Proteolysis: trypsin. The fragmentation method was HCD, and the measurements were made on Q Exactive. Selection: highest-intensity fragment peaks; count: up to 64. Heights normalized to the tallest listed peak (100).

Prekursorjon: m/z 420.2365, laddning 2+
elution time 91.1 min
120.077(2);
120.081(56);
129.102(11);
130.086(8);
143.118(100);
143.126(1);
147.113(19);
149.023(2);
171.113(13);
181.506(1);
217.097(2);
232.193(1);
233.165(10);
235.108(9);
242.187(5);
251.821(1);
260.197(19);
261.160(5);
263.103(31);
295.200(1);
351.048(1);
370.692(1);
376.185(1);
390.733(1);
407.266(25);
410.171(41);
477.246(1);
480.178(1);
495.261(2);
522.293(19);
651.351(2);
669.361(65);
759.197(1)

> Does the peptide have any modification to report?
Negative.

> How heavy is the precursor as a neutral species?
Evaluating 2 × (m/z − 1.00728) gives 838.458 Da.

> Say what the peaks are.
y1 +K 147.113
y2 +L 260.197
y3 +F 407.266
y4 +D 522.293
y5 +F 669.361
b2 +GL 171.113
y1-H2O 129.102
y1-NH3 130.086
y2-H2O 242.187
y5-H2O 651.351
a2 143.118
LF-CO internal 233.165
FD-CO internal 235.108
LF internal 261.160
FD internal 263.103
LFD internal 376.185
FDF internal 410.171
imm(F) 120.081

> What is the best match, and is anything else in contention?
GLFDFLK (very strong, 99%)

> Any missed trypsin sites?
No, none.

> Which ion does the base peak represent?
m/z 143.118 is a2: the first 2 residues (GL), charge 1+, minus CO.

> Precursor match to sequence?
The computed m/z is 420.2367; the error is therefore -0.5 ppm.

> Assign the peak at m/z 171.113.
m/z 171.113, ion b2, the first 2 residues (GL), charge 1+.